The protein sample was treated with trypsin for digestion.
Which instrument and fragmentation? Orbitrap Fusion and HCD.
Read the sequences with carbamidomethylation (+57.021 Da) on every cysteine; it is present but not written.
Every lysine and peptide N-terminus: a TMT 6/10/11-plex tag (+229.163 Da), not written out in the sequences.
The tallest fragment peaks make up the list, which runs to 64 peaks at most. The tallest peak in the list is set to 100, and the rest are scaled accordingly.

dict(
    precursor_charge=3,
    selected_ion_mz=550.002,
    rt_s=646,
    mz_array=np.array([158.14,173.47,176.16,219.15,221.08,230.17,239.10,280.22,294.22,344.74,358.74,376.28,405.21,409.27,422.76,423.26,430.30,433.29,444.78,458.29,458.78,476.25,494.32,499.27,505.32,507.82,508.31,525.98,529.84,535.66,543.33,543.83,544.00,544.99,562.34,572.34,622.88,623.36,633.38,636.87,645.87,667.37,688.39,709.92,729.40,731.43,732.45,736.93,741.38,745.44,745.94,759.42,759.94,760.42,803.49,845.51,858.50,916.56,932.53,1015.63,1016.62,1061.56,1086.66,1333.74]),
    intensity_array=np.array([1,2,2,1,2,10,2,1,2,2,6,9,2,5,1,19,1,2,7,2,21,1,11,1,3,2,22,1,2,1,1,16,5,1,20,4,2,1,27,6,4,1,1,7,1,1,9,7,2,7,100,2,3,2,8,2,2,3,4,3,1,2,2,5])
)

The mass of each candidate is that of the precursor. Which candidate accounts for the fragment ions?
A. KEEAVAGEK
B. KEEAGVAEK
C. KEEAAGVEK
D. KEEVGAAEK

A
Matches among the b and y ions: 20 for A, 14 for B, 14 for C and 11 for D.

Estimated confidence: 99%
Peak identities: 633.38 is y4, 508.31 is b5++, 458.78 is b4++, 562.34 is y3, 423.26 is b3++, 543.83 is b6++, 230.17 is cleaved tag, 732.45 is y5, 376.28 is y1, 803.49 is y6, 636.87 is b8++, 358.74 is b2++, 544.00 is precursor-H2O+++, 572.34 is b7++, 932.53 is y7, 916.56 is b4, 505.32 is y2, 1015.63 is b5, 1061.56 is y8, 845.51 is b3, 1086.66 is b6, 294.22 is b1++